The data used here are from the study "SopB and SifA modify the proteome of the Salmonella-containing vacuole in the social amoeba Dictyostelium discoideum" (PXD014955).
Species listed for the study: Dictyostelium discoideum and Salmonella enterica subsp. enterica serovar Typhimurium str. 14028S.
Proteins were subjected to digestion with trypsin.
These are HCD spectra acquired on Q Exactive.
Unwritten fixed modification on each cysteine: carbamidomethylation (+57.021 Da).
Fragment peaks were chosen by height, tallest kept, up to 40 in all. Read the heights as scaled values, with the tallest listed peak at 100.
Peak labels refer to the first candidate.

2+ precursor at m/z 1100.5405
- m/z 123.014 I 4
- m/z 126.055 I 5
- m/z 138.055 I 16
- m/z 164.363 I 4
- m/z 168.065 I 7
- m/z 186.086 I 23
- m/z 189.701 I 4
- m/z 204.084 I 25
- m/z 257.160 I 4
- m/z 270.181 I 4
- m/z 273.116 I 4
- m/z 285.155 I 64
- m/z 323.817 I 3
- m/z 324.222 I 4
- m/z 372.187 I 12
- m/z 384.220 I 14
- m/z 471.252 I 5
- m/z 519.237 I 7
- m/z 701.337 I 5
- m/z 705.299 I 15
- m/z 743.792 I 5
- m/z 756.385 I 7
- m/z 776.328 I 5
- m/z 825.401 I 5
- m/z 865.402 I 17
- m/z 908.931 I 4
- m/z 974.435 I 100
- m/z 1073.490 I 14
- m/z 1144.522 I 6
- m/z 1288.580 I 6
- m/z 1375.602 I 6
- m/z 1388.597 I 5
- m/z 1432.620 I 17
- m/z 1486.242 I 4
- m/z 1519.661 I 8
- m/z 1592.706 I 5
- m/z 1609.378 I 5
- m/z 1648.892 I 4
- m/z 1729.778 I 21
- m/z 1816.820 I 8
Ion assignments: 186.09 b2; 257.16 a3; 270.18 AVV internal; 285.16 b3; 384.22 b4; 471.25 b5; 519.24 y5; 705.30 y7; 776.33 y8; 865.40 y19++; 908.93 y20++; 974.44 y10; 1073.49 y11; 1144.52 y12; 1288.58 y14; 1375.60 y15; 1432.62 y16; 1519.66 y17; 1729.78 y19; 1816.82 y20
Peptide: NAVVSPLSGSGSAVPTAGEGEGEK
ID confidence: very likely
Molecular formula: C91H150N26O37
Error: +0.4 ppm
Bonds covered: 14 of 23
From protein: Eukaryotic translation initiation factor 3 subunit C (eif3C, Q54X97)
Position in protein: 294-317
Organism: Dictyostelium discoideum
Order not fixed by the main ion series: N1-A2, P6-L7, G11-S12, P15-T16, G18-E19, G20-K24